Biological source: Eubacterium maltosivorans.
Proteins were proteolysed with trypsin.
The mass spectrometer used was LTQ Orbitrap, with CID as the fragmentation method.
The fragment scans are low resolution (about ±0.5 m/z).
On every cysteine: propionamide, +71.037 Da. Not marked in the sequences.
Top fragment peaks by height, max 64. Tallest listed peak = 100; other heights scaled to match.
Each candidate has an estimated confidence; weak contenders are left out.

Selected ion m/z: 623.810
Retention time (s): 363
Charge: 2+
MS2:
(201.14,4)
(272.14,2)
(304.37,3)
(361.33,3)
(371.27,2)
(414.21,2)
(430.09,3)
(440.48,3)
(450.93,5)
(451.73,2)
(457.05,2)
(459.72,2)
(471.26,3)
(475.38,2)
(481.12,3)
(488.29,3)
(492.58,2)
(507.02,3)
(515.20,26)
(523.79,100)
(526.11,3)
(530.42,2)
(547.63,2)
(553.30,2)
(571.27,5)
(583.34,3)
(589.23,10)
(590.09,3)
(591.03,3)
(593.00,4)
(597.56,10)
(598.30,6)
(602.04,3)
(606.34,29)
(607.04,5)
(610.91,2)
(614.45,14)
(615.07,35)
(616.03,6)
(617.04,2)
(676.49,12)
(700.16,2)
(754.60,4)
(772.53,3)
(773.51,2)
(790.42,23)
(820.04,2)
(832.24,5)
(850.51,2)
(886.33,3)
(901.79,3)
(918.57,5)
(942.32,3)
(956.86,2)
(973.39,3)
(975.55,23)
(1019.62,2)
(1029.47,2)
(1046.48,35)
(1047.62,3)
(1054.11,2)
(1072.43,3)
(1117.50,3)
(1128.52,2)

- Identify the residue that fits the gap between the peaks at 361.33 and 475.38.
  Difference 114.05, in line with asparagine (N) (residue mass 114.04).

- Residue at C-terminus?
  R = arginine.

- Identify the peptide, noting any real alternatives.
  TVAGQNSNNSVR
Chance of being right: 99%
Competing matches: none

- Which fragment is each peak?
  201.14 -> b2 | 272.14 -> b3 | 361.33 -> y3 | 475.38 -> y4 | 488.29 -> y9++ | 515.20 -> y10-H2O++ or y10-NH3++ | 523.79 -> y10++ | 553.30 -> b6-H2O | 589.23 -> y5 | 590.09 -> y5 iso1 | 615.07 -> prec-H2O++ | 676.49 -> y6 | 790.42 -> y7 | 886.33 -> b9 | 918.57 -> y8 | 973.39 -> b10 | 975.55 -> y9 | 1046.48 -> y10 | 1047.62 -> y10 iso1 | 1072.43 -> b11 | 1128.52 -> y11-NH3

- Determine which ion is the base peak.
  Peak m/z 523.79 -> y10++: the last 10 residues (AGQNSNNSVR), charge 2+.

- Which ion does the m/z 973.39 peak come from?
  The peak at m/z 973.39 belongs to b10, i.e. the first 10 residues (TVAGQNSNNS), charge 1+.